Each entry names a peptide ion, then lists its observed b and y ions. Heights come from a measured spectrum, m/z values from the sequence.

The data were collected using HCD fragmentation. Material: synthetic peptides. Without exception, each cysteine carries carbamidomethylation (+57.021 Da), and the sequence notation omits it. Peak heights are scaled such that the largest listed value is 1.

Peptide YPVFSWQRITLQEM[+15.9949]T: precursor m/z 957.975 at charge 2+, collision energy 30
[120.066, 0.030] [y1+]
[261.123, 1.000] [b2+]
[267.101, 0.530] [y2+]
[360.192, 0.640] [b3+]
[396.144, 0.280] [y3+]
[507.260, 0.290] [b4+]
[524.202, 0.170] [y4+]
[532.769, 0.010] [b8++]
[589.311, 0.040] [b9++]
[594.292, 0.120] [b5+]
[637.286, 0.120] [y5+]
[639.835, 0.080] [b10++]
[696.377, 0.060] [b11++]
[738.334, 0.060] [y6+]
[760.406, 0.190] [b12++]
[780.372, 0.040] [b6+]
[824.928, 0.330] [b13++]
[851.418, 0.020] [y7+]
[876.443, 0.050] [y14++]
[898.445, 0.100] [b14++]
[908.430, 0.050] [b7+]
[1007.519, 0.150] [y8+]
[1064.531, 0.180] [b8+]
[1135.578, 0.160] [y9+]
[1177.615, 0.180] [b9+]
[1278.663, 0.270] [b10+]
[1321.657, 0.200] [y10+]
[1391.747, 0.400] [b11+]
[1408.689, 0.390] [y11+]
[1519.806, 0.280] [b12+]
[1555.757, 0.350] [y12+]
[1648.848, 0.150] [b13+]
[1654.826, 0.100] [y13+]
[1751.879, 0.010] [y14+]

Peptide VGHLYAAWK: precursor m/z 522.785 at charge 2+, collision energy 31
[147.113, 0.400] [y1+]
[157.097, 0.030] [b2+]
[294.156, 0.630] [b3+]
[333.192, 0.360] [y2+]
[404.229, 0.130] [y3+]
[407.240, 0.160] [b4+]
[444.740, 1.000] [y7++]
[473.251, 0.730] [y8++]
[475.266, 0.150] [y4+]
[570.303, 0.090] [b5+]
[638.330, 0.550] [y5+]
[641.341, 0.150] [b6+]
[712.378, 0.340] [b7+]
[751.414, 0.620] [y6+]
[888.473, 0.070] [y7+]
[898.457, 0.060] [b8+]
[945.494, 0.110] [y8+]

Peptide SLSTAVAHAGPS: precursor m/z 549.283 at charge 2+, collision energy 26
[201.123, 1.000] [b2+]
[203.103, 0.230] [y2+]
[260.124, 0.080] [y3+]
[288.155, 0.240] [b3+]
[331.161, 0.060] [y4+]
[355.185, 0.040] [y8++]
[389.203, 0.030] [b4+]
[405.709, 0.040] [y9++]
[449.225, 0.220] [y10++]
[460.240, 0.080] [b5+]
[468.220, 0.170] [y5+]
[496.762, 0.030] [b11++]
[505.767, 0.020] [y11++]
[539.257, 0.380] [y6+]
[559.309, 0.030] [b6+]
[638.326, 0.480] [y7+]
[709.363, 0.380] [y8+]
[767.405, 0.020] [b8+]
[810.410, 0.270] [y9+]
[838.442, 0.020] [b9+]
[895.463, 0.090] [b10+]
[897.442, 0.890] [y10+]

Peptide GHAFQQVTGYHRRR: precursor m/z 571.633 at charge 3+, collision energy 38
[175.119, 0.450] [y1+]
[195.088, 1.000] [b2+]
[266.125, 0.300] [b3+]
[331.220, 0.020] [y2+]
[413.193, 0.020] [b4+]
[473.260, 0.020] [y7++]
[522.794, 0.020] [y8++]
[586.823, 0.060] [y9++]
[650.853, 0.100] [y10++]
[724.387, 0.190] [y11++]
[759.905, 0.410] [y12++]

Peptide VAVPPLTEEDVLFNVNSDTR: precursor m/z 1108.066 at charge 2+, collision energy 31
[171.113, 0.086] [b2+]
[175.119, 0.032] [y1+]
[270.181, 0.021] [b3+]
[276.167, 0.151] [y2+]
[367.234, 0.011] [b4+]
[478.226, 0.011] [y4+]
[592.269, 0.043] [y5+]
[691.337, 0.021] [y6+]
[805.380, 0.054] [y7+]
[924.952, 0.032] [y16++]
[952.448, 0.097] [y8+]
[973.479, 1.000] [y17++]
[1065.532, 0.075] [y9+]
[1164.601, 0.086] [y10+]
[1279.628, 0.043] [y11+]
[1408.670, 0.032] [y12+]
[1537.713, 0.032] [y13+]
[1638.761, 0.043] [y14+]
[1751.845, 0.011] [y15+]
[1848.897, 0.043] [y16+]
[1945.950, 0.021] [y17+]

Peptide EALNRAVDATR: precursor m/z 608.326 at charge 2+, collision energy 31
[175.119, 0.290] [y1+]
[201.087, 0.090] [b2+]
[276.167, 0.030] [y2+]
[314.171, 0.010] [b3+]
[347.204, 0.990] [y3+]
[394.722, 0.020] [y7++]
[462.231, 0.100] [y4+]
[543.804, 0.390] [y10++]
[561.299, 0.070] [y5+]
[584.315, 0.050] [b5+]
[632.336, 0.180] [y6+]
[655.352, 0.030] [b6+]
[754.421, 0.050] [b7+]
[869.448, 1.000] [b8+]
[940.485, 0.090] [b9+]
[1041.532, 0.120] [b10+]

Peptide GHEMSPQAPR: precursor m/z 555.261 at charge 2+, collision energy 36
[175.119, 0.080] [y1+]
[195.088, 1.000] [b2+]
[272.172, 0.120] [y2+]
[324.130, 0.450] [b3+]
[343.209, 0.050] [y3+]
[455.171, 0.040] [b4+]
[471.267, 0.010] [y4+]
[526.751, 0.070] [y9++]
[542.203, 0.040] [b5+]
[568.320, 0.380] [y5+]
[655.352, 0.390] [y6+]
[786.393, 0.660] [y7+]
[915.435, 0.950] [y8+]